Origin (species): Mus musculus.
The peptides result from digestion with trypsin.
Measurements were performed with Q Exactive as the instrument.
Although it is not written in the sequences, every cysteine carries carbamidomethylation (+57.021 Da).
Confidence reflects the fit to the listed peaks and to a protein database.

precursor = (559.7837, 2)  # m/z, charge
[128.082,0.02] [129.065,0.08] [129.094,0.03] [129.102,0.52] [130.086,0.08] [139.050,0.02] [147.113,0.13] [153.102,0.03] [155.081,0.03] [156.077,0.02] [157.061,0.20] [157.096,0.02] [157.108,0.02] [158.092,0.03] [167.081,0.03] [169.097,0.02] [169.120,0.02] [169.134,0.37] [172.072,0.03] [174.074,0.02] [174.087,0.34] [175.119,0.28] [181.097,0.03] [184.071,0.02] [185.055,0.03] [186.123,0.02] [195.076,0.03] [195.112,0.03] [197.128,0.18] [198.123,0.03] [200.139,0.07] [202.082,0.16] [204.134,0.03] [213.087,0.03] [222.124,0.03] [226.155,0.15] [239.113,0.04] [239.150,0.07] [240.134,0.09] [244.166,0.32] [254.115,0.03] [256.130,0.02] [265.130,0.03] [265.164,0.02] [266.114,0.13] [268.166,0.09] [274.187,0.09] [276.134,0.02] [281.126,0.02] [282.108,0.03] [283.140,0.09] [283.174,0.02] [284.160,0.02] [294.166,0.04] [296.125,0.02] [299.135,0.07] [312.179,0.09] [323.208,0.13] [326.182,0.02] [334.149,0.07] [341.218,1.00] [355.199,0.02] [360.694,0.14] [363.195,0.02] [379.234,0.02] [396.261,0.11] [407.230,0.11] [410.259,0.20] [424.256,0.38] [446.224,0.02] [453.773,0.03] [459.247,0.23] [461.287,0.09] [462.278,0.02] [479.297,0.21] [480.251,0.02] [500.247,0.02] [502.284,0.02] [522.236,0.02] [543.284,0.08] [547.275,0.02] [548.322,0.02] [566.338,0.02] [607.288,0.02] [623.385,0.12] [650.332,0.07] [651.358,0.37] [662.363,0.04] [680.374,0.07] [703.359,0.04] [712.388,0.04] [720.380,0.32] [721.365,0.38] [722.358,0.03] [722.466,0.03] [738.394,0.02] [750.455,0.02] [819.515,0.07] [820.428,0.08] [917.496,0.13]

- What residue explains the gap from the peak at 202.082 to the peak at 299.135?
  Between the peaks lies a gap of 97.053, matching proline (P), for which the residue mass is 97.053.

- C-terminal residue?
  Lysine (K)

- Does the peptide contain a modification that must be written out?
  Yes, it is modified: phosphorylation on T7.

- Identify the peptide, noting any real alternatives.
  NSPVAKT[+79.9663]PPK
ID confidence: 99%

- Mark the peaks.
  {"129.102": "y1-18", "130.086": "y1-17", "147.113": "y1", "169.134": "internal PV-28", "174.087": "a2", "184.071": "b2-18", "185.055": "b2-17", "195.112": "internal PP", "197.128": "internal PV", "200.139": "internal AK", "202.082": "b2", "226.155": "y2-18", "244.166": "y2", "268.166": "internal PVA", "281.126": "b3-18", "282.108": "b3-17", "284.160": "internal SPV", "299.135": "b3", "323.208": "y3-18", "341.218": "y3", "355.199": "internal SPVA", "396.261": "internal PVAK", "410.259": "y8-98(2+)", "424.256": "y4-98", "453.773": "y9-98(2+)", "459.247": "y8(2+)", "522.236": "y4", "623.385": "y6-98", "650.332": "y5", "680.374": "b7-98", "703.359": "y6-18", "721.365": "y6", "819.515": "y8-98", "820.428": "y7"}

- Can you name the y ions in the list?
  y1, y2, y3, y4, y5, y6, y7 and y8.

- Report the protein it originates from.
  Eukaryotic translation initiation factor 4E-binding protein 1 (Eif4ebp1, Q60876), residues 63 to 72.

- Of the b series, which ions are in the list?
  b2 and b3.